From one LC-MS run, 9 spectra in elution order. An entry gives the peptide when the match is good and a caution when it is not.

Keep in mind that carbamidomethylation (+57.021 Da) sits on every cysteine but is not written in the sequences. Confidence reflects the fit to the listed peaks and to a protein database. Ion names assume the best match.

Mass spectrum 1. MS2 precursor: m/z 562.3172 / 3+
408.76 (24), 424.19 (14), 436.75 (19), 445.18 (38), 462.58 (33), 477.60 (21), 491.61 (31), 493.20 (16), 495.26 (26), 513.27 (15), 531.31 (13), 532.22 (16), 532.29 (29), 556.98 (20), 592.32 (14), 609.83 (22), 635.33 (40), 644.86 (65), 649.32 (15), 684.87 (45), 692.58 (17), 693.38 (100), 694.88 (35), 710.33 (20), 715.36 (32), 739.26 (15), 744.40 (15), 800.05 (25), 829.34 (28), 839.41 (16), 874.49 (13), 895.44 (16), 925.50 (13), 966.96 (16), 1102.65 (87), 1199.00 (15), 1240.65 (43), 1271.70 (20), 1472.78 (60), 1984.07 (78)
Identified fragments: 532.29 [y5]; 1102.65 [y10]; 644.86 [y12^2]; 693.38 [y13^2]; 1472.78 [y14]; 491.61 [y14^3]; 1271.70 [y12-NH3]; 684.87 [y13-NH3^2]; 513.27 [internal-PADKT]
Top hit: VLSPADKTNVKAAWGK (high)
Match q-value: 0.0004 | Organism: Homo sapiens

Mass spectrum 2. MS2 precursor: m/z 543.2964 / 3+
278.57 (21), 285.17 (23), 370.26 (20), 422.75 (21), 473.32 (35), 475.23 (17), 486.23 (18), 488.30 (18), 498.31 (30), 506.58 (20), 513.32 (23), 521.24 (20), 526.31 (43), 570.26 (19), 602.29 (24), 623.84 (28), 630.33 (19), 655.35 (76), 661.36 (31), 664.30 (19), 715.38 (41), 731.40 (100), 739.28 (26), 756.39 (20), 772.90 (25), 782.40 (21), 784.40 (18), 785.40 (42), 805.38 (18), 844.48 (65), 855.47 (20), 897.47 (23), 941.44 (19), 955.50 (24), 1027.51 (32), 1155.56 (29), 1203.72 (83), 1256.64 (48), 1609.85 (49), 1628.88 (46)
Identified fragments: 473.32 [y4]; 731.40 [y6]; 844.48 [y7]; 422.75 [y7^2]; 285.17 [b2]; 526.31 [b4]; 655.35 [b5]; 784.40 [b6]; 897.47 [b7]; 1155.56 [b9]; 370.26 [a3]; 498.31 [a4]
Top hit: RQLQEELEEVKAR (very high)
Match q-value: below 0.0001 | Organism: Homo sapiens

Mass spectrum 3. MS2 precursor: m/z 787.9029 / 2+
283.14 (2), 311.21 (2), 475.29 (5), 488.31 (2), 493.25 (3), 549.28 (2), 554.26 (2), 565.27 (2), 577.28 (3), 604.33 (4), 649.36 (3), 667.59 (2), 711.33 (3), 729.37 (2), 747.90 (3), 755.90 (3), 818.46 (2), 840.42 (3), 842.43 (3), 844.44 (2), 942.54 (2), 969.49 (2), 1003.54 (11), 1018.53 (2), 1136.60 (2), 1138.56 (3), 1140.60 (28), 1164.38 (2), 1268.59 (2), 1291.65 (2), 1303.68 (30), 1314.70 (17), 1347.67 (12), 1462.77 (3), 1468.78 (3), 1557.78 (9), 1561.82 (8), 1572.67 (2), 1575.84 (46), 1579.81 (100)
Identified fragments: 840.42 [y7]; 1347.67 [y11]; 493.25 [b4]; 755.90 [prec-CH4SO^2]
Top hit: LNHQLEGLTFQM[+15.9949]K (high)
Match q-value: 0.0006 | Organism: Homo sapiens

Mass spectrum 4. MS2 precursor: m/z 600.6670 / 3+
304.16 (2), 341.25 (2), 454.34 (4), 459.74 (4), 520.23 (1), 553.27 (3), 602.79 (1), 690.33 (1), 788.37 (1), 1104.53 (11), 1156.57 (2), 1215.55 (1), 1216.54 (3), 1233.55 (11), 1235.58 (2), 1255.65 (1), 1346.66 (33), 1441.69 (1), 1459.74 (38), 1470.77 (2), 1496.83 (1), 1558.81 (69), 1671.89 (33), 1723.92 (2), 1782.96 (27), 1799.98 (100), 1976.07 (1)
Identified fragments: 304.16 [y2]; 520.23 [y4]; 459.74 [y7^2]; 1104.53 [y9]; 1346.66 [y11]; 1459.74 [y12]; 1558.81 [y13]; 1671.89 [y14]; 341.25 [b3]; 454.34 [b4]; 1496.83 [b13]; 1215.55 [y10-H2O]; 1216.54 [y10-NH3]; 1799.98 [prec]
Top hit: KLVILEGELERSEER (very high)
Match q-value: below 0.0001 | Organism: Homo sapiens

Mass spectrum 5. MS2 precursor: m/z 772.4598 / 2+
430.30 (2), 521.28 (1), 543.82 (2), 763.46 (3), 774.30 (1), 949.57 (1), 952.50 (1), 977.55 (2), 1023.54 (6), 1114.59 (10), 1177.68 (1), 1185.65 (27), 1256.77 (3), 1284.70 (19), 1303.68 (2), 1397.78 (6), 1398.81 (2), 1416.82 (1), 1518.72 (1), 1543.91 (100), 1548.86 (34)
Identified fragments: 430.30 [y4]; 977.55 [b9]; 1185.65 [b11]; 1284.70 [b12]; 949.57 [a9]; 763.46 [prec-H2O^2]; 1543.91 [prec]
Top hit: [-17.0265]-QVRPIVGPFHAVLK (high)
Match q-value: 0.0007 | Organism: Homo sapiens

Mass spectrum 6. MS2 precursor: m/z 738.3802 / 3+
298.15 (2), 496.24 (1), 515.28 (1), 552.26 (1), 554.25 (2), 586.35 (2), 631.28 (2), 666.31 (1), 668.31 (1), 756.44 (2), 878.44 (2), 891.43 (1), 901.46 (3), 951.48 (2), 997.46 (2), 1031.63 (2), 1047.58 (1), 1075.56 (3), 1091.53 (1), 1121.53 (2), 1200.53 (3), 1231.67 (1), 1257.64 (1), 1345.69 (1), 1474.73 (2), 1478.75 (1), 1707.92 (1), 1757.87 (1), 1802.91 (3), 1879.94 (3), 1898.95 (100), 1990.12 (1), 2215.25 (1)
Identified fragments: 586.35 [y4]; 756.44 [y6]; 1047.58 [y8]; 1231.67 [y10]; 1345.69 [y11]; 901.46 [y15^2]; 1898.95 [y16]; 298.15 [b2-NH3]; 668.31 [internal-PPMIDN]
Top hit: WKPPMIDNPSYQGIWKPR (high)
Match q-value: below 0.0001 | Organism: Homo sapiens

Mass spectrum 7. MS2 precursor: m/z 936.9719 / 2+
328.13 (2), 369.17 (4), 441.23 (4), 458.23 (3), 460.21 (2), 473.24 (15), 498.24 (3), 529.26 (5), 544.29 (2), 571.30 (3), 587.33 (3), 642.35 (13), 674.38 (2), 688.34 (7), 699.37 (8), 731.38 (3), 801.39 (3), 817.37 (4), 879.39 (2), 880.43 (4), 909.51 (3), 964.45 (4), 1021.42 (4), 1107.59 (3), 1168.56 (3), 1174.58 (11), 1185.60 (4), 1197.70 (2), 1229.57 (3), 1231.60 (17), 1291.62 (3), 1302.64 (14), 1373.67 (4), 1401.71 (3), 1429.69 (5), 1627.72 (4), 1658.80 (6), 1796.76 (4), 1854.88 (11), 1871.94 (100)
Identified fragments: 473.24 [y4]; 544.29 [y5]; 688.34 [y7]; 817.37 [y8]; 964.45 [y9]; 1174.58 [y11]; 1231.60 [y12]; 1302.64 [y13]; 1373.67 [y14]; 801.39 [y16^2]; 1658.80 [y17]; 880.43 [y18^2]; 571.30 [b6]; 642.35 [b7]; 699.37 [b8]; 909.51 [b10]; 1185.60 [b12]
Top hit: ITGLDAAGPLFEGSAPSNR (very high)
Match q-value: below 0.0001 | Organism: Homo sapiens

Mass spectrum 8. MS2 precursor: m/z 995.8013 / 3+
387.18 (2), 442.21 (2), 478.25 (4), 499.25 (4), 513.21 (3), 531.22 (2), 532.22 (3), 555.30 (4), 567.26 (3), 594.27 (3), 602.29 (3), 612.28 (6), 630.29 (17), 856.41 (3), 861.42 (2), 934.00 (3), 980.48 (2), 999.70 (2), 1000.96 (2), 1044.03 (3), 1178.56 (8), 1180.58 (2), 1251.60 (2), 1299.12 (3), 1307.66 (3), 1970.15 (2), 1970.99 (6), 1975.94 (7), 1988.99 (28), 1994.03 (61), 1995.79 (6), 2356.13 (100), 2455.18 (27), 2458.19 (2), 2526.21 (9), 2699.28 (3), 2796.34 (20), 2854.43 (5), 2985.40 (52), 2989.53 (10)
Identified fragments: 1044.03 [y19^2]; 2356.13 [y22]; 1178.56 [y22^2]; 2455.18 [y23]; 2526.21 [y24]; 531.22 [b6]; 630.29 [b7]; 513.21 [b6-H2O]; 612.28 [b7-H2O]
Top hit: MGPSSAVPGDSMQLAITGGNEEGFFTTRK (low)

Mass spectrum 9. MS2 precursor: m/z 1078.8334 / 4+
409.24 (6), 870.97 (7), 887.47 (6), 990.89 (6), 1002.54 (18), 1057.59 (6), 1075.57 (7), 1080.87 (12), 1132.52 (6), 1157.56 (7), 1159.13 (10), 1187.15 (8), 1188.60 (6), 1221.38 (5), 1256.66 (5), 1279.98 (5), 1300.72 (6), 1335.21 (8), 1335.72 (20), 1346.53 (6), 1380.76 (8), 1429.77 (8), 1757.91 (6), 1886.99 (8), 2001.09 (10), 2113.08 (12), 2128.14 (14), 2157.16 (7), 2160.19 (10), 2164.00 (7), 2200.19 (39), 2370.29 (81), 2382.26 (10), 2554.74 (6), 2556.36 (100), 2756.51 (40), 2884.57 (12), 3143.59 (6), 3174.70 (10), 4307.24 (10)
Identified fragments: 409.24 [y3]; 887.47 [y15^2]; 1886.99 [y16]; 2200.19 [y19]; 2370.29 [y21]; 2556.36 [y22]; 1335.21 [y23^2]; 2756.51 [y24]; 2884.57 [y25]; 1057.59 [b10]; 2001.09 [b36^2]
Top hit: LFLKDNGLVGIEEQSLWGLAELLELDLTSNQLTHLPHR (high)
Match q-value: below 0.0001 | Organism: Homo sapiens

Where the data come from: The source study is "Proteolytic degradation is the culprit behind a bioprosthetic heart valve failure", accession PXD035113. Taxon: Homo sapiens. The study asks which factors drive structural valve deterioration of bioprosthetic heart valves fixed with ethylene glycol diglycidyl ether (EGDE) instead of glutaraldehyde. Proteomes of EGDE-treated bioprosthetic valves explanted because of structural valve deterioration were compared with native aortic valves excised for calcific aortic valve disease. Digest: trypsin. The instrument was maXis.